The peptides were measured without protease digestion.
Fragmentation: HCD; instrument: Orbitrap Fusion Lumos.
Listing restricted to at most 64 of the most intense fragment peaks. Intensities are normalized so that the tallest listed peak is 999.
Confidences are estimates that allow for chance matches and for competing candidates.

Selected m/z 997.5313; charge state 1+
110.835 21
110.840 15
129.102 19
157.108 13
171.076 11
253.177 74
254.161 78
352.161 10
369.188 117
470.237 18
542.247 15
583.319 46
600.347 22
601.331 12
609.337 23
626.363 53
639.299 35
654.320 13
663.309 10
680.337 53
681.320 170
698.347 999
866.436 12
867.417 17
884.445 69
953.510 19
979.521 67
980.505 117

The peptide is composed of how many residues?
Number of residues: 9.

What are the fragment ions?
[(254.161, "b2"), (369.188, "b3"), (470.237, "b4"), (542.247, "int PDTLD"), (583.319, "b5"), (639.299, "int PDTLDP"), (680.337, "b6-H2O"), (681.320, "b6-NH3"), (698.347, "b6"), (866.436, "b8"), (979.521, "precursor-H2O"), (980.505, "precursor-NH3")]

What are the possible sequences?
  RPDTLDPAL: 99%

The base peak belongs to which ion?
The m/z 698.347 peak is b6, meaning the first 6 residues (RPDTLD), charge 1+.